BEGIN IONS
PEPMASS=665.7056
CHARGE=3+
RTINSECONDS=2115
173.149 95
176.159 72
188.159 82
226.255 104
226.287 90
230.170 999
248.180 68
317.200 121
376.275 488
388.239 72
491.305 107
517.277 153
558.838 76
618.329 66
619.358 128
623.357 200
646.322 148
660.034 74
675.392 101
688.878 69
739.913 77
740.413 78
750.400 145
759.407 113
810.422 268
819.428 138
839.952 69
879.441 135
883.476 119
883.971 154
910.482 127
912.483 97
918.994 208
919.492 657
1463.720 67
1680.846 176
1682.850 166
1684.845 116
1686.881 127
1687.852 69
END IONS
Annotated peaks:
- y1, 376.275
- y2, 491.305
- y3, 619.358
- y4, 750.400
- y5, 879.441
- y7^2, 675.392
- y8^2, 739.913
- y10^2, 839.952
- b1, 317.200
- b2, 388.239
- b3, 517.277
- b4, 646.322
- b5, 759.407
- b6^2, 558.838
- b7^2, 623.357
- b8^2, 688.878
- b10^2, 810.422
- a4, 618.329
- prec-17^3, 660.034
- tag ion, 230.170
- y8^2 isotope, 740.413
Putative peptide: [+229.1629]-SAEELK[+229.1629]EMQDK[+229.1629] [near certain]
Calculated monoisotopic mass: 1994.0963 Da
Error: -0.7 ppm
Cleavages seen: 10 of 10
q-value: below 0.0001
Source protein: Structural maintenance of chromosomes protein 2 (SMC2, O95347)
Protein positions: 249-259
Neutral mass: 1994.095 Da

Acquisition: The analysed material came from Homo sapiens. Conditions of this sample: strain: SaOS-2; material: osteosarcoma cells; tmt mix: MST4 overexpression and empty vector control, three replicates each. Cleaved with trypsin. Fragmentation: HCD; instrument: Orbitrap Fusion.